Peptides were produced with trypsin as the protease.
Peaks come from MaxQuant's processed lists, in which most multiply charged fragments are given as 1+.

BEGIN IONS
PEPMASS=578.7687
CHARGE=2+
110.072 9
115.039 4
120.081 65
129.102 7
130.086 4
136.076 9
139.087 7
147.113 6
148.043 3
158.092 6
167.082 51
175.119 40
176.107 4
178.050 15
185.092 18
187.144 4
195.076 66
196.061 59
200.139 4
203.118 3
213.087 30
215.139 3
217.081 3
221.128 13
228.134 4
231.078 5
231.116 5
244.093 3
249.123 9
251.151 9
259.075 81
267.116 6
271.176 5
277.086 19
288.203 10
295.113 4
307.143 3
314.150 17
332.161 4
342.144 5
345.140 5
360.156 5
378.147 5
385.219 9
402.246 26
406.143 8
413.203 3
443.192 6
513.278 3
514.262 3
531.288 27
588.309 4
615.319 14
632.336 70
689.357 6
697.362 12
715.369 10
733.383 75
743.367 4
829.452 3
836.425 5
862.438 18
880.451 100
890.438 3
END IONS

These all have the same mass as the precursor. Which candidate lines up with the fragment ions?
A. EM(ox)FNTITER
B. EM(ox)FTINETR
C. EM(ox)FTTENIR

EM(ox)FTTENIR, candidate C. The b and y ions that match come to 4 for A, 5 for B and 8 for C.

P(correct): 99%
Explained peaks:
- 175.119: y1
- 288.203: y2
- 402.246: y3
- 531.288: y4
- 632.336: y5
- 733.383: y6
- 880.451: y7
- 277.086: b2
- 158.092: y1-NH3
- 271.176: y2-NH3
- 385.219: y3-NH3
- 513.278: y4-H2O
- 514.262: y4-NH3
- 715.369: y6-H2O
- 862.438: y7-H2O
- 213.087: b2-CH4SO
- 259.075: b2-H2O
- 360.156: b3-CH4SO
- 406.143: b3-H2O
- 200.139: int. NI-CO
- 221.128: int. FT-CO
- 228.134: int. NI
- 244.093: int. EN
- 249.123: int. FT
- 267.116: int. M(ox)F-CO
- 295.113: int. M(ox)F
- 345.140: int. TEN
- 120.081: immonium F